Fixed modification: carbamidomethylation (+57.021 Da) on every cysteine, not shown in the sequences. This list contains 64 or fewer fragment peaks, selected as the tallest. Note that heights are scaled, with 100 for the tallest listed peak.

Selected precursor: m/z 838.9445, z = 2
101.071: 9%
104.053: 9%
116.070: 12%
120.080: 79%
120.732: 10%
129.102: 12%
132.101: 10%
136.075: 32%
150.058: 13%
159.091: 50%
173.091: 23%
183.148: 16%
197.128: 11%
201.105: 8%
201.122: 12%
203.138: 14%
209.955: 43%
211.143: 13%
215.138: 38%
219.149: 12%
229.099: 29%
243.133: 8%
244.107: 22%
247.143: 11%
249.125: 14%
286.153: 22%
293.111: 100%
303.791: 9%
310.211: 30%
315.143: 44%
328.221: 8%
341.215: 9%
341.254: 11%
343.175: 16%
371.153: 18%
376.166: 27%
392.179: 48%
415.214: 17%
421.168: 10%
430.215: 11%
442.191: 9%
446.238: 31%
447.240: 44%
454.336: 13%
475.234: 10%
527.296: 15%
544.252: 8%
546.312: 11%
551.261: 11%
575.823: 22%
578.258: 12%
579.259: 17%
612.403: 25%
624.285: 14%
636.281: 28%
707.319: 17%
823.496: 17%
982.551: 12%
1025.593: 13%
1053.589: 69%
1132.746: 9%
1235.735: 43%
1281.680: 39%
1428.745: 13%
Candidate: KVIISAPSADAPMFVM
Posterior probability: 90%
Modified residues: none
Formula: C76H125N17O21S2
Calculated mass: 1675.8677 Da
Explained intensity: 31%
Backbone bonds with an ion: 9 of 15
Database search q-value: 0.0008
Protein: Glyceraldehyde-3-phosphate dehydrogenase (LOC116300146, A0A6P8I9T7)
Position in protein: 117-132
Observed mass: 1675.874 Da
Peak annotations:
M immonium 104.053
F immonium 120.080
y1 150.058
b2-NH3 211.143
y2 249.125
b3 341.254
internal-PSAD 371.153
internal-PMF 376.166
internal-PSADA 442.191
b4 454.336
internal-PMFV 475.234
b11 2+ 527.296
b12 2+ 575.823
b6 612.403
y5 624.285
b10 982.551
a11 1025.593
b11 1053.589
b13 1281.680
b14 1428.745

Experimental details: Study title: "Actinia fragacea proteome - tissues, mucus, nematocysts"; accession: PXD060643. The sample comes from Actinia fragacea. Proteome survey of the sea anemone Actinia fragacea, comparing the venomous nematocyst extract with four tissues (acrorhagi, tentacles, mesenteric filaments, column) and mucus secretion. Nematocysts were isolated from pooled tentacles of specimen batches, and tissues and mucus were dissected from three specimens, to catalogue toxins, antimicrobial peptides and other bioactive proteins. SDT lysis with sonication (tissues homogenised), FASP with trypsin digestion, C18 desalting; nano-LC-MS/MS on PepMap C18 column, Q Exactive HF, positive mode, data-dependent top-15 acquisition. Sample conditions: extract: SDT buffer protein extract, trypsin digest. Cleavage enzyme: trypsin. Spectra were acquired by HCD fragmentation; the instrument was Q Exactive HF.